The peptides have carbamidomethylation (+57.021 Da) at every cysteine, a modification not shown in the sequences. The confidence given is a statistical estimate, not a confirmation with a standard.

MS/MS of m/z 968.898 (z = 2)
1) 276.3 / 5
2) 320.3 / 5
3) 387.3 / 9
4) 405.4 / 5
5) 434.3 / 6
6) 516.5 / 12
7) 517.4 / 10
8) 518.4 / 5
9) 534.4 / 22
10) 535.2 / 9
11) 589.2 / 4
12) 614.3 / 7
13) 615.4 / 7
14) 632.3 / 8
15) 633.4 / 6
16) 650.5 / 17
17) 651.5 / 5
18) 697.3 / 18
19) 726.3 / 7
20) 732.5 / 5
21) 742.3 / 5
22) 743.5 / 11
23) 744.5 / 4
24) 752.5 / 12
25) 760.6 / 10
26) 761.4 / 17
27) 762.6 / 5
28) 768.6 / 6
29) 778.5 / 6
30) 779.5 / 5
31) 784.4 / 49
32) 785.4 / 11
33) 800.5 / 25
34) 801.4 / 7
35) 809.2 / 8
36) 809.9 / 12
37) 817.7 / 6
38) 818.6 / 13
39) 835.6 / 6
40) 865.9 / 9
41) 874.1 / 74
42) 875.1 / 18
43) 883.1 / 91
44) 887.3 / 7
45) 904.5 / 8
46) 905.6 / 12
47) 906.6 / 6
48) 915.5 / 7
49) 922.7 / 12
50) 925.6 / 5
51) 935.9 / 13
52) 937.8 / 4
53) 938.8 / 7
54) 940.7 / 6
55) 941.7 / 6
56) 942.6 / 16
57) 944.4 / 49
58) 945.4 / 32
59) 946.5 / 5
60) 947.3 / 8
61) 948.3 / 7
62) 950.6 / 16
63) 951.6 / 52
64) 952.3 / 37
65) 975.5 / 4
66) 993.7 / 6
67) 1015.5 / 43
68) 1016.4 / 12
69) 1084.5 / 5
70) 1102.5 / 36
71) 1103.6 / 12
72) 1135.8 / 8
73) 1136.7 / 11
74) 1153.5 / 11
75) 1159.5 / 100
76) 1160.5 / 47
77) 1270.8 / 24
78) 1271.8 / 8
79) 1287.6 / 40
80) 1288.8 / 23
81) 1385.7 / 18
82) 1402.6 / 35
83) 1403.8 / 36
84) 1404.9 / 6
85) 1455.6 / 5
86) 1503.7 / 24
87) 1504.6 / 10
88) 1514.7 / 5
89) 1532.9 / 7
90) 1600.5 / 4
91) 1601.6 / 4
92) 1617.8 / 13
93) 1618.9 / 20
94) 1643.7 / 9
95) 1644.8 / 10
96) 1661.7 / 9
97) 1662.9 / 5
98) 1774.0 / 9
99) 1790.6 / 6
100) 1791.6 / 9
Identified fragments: y2 +EK (276.3), y3 +E (405.4), y4 +E (534.4), y5 +Y (697.3), y6 +S (784.4), y7 +C (944.4), y8 +A (1015.5), y9 +S (1102.5), y10 +G (1159.5), y11 +Q (1287.6), y12 +D (1402.6), y13 +T (1503.7), y13++ (752.5), y14 +N (1617.8), y15++ +F (883.1), b3 +TAF (320.3), b4 +N (434.3), b6 +TD (650.5), b7 +Q (778.5), b11 (1153.5), b13 +SY (1403.8), b15 +EE (1661.7), b16 +E (1790.6), y3-H2O (387.3), y9-H2O (1084.5), y13-H2O++ (743.5), y14-H2O++ (800.5), y15-H2O++ (874.1), b6-H2O (632.3), b7-NH3 (761.4), b9-H2O (904.5), b10-H2O (975.5), b14-H2O (1514.7), b15-H2O (1643.7), b13-H2O or y12-NH3 (1385.7), b6 iso1 (651.5), b7-NH3 iso1 (762.6), y6 iso1 (785.4), y7 iso1 (945.4), y8 iso1 (1016.4), y9 iso1 (1103.6), y10 iso1 (1160.5), b13 iso1 (1404.9), y13 iso1 (1504.6), b15 iso1 (1662.9)
Sequence: TAFNTDQGSACSYEEEK (99%)
PTMs: only the fixed ones; Chemical formula: C79H117N21O34S; Share of listed intensity explained: 64%; Bond coverage: 15 of 16

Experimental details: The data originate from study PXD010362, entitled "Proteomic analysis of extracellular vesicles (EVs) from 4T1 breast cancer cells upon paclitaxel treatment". Biological source: Mus musculus. Conditions of this sample: strain: 4T1; material: extracellular vesicles; treatment: vehicle (cremophor); time: 72 h; medium: EV-depleted medium with 5% FBS. Instrument: LTQ Orbitrap Elite. MS2 resolution: low (0.5 m/z tolerance).